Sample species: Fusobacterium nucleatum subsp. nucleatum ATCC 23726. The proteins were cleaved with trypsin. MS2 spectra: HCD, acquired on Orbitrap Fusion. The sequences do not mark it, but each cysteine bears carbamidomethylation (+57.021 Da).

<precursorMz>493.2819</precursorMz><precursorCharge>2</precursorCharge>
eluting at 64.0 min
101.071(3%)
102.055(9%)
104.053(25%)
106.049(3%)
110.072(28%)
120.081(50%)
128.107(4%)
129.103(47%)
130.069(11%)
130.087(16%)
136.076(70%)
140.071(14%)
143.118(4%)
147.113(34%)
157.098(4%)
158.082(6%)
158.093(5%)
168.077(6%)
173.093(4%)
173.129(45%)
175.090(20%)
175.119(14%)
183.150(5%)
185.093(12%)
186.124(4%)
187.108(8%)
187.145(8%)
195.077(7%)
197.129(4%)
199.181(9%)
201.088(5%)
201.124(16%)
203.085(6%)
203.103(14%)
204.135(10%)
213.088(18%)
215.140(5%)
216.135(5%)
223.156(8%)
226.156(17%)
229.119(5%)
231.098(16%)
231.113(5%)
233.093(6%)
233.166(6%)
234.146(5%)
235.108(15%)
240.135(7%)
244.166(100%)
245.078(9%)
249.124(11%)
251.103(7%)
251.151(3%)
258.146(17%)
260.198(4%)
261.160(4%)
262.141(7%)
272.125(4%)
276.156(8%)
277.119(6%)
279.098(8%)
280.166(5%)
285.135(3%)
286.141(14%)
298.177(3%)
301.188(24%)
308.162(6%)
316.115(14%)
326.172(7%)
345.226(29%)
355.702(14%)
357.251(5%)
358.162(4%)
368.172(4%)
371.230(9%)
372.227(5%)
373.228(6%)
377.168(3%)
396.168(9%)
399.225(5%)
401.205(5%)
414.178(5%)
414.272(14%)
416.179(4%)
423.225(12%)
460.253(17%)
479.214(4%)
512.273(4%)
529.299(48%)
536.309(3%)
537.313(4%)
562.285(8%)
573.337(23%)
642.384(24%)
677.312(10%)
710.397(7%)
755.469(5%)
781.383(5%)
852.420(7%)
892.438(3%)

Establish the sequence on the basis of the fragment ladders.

A neutral mass of 984.549 Da follows from the precursor at m/z 493.2819 with charge 2+.

y series | from C-terminus | start H2O + H+ (19.018):
y1 147.113: +128.095 = K
y2 244.166: +97.053 = P
y3 357.251: +113.085 = L/I
y4 414.272: +57.021 = G
y5 529.299: +115.027 = a gap consistent with D
y6 642.384: +113.085 = L/I
y7 755.469: +113.085 = L/I
Going from the last y ion to the whole peptide (MH+): 230.09 = tentatively E + T, order unknown

These steps get as far as {230.09}LL{115.027}GLPK, leaving the gaps open. L is written for L/I.

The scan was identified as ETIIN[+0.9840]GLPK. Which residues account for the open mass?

230.09: ET, 230.090 by calculation
115.027: N[+0.9840], 115.027 by calculation
Whole peptide: calculated 984.549 Da, measured 984.549.

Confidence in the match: almost certain, 99%
Peak identities: y2 (244.166), y5 (529.299), y1-H2O (129.103), y1 (147.113), y6 (642.384), b2-H2O (213.088), y2-H2O (226.156), y1-NH3 (130.087), b2 (231.098), IN[+0.9840]G internal (286.141), y4 (414.272), a2 (203.103), a1 (102.055), b3-H2O (326.172), IIN[+0.9840]G internal (399.225), y7 (755.469), y3 (357.251), y5-NH3 (512.273)